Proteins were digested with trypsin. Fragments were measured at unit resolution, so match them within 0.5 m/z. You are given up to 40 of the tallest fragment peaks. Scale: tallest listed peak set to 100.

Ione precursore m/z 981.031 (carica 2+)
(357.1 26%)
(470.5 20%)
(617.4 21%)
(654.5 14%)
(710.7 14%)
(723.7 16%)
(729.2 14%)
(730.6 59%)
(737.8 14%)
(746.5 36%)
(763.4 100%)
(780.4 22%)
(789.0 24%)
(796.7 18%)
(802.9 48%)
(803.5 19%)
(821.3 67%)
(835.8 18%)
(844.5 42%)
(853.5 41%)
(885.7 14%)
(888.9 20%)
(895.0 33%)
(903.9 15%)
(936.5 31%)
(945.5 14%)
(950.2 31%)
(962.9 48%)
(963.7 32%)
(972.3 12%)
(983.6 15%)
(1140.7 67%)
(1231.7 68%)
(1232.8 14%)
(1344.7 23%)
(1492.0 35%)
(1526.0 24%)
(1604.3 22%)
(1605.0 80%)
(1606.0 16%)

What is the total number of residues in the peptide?
17 residues.

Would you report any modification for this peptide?
Yes, a heavy SILAC label on K3, a heavy SILAC label on R9 and a heavy SILAC label on K17.

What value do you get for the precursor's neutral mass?
In daltons, 1960.047, from (m/z − 1.00728) × 2.

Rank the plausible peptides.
{"ALK(+8.01)DNGVDR(+10.01)EDLFITTK(+8.01)": "99%"}

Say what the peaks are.
357.1 y3
470.5 y4
617.4 y5
730.6 y6
746.5 b13++
763.4 y13++
803.5 b8-H2O
821.3 y14++ or b8
853.5 b15++
945.5 y16++
972.3 precursor-H2O++
1140.7 y9
1231.7 b11
1232.8 b11 isotope
1344.7 b12
1492.0 b13
1526.0 y13
1605.0 b14
1606.0 b14 isotope

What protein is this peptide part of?
Aldo/keto reductase family protein (NWMN_0672, A0A0H3K7I4), residues 59 to 75.